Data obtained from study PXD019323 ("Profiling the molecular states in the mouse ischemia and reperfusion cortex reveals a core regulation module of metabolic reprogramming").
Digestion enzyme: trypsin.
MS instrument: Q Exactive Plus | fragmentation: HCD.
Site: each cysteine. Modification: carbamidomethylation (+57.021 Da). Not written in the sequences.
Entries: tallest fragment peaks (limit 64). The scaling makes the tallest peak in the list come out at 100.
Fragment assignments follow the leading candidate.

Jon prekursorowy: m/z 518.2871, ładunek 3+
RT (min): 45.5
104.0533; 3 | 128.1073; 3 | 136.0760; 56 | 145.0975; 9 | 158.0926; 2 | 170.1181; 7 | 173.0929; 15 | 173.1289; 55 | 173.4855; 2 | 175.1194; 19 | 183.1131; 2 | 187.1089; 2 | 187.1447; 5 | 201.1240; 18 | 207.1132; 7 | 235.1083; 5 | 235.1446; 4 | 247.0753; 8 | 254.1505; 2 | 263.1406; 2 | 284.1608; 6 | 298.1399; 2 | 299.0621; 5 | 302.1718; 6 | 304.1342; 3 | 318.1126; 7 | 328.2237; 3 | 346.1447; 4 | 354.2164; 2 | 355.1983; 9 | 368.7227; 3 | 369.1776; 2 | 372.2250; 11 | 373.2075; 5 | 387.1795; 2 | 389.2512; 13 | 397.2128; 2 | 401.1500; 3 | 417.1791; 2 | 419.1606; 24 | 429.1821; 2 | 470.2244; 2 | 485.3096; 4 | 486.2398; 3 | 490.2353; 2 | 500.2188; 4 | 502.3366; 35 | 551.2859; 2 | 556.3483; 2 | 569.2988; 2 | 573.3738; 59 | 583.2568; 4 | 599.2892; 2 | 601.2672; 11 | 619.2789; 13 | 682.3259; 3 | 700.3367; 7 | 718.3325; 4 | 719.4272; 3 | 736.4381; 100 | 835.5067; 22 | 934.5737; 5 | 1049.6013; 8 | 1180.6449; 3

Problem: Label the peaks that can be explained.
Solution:
mz,ion
175.1194,y(1) +R
389.2512,y(2) +K[hydroxyisobutyryl]
502.3366,y(3) +L
573.3738,y(4) +A
736.4381,y(5) +Y
368.7227,y(5)++
835.5067,y(6) +V
934.5737,y(7) +V
1049.6013,y(8) +D
1180.6449,y(9) +M
201.1240,b(2) +TV
302.1718,b(3) +T
373.2075,b(4) +A
619.2789,b(6) +MD
158.0926,y(1)-NH3
372.2250,y(2)-NH3
485.3096,y(3)-NH3
556.3483,y(4)-NH3
183.1131,b(2)-H2O
284.1608,b(3)-H2O
355.1983,b(4)-H2O
486.2398,b(5)-H2O
601.2672,b(6)-H2O
700.3367,b(7)-H2O
173.1289,a(2)
145.0975,internal TA-CO
173.0929,internal TA
207.1132,internal YA-CO
235.1083,internal YA
235.1446,internal VY-CO
247.0753,internal MD
263.1406,internal VY
304.1342,internal TAM
318.1126,internal AMD
328.2237,internal LK[hydroxyisobutyryl]
346.1447,internal MDV
417.1791,internal AMDV
419.1606,internal TAMD
104.0533,M immonium
136.0760,Y immonium

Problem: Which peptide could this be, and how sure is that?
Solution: TVTAMDVVYALK[hydroxyisobutyryl]R
Match confidence: probable, 90%
Also possible: none found

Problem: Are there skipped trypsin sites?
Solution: None.

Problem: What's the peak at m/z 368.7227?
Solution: m/z 368.7227 is y(5)++: the last 5 residues (YALKR), charge 2+.

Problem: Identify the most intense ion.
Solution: m/z 736.4381 is identified as y(5), representing the last 5 residues (YALKR), charge 1+.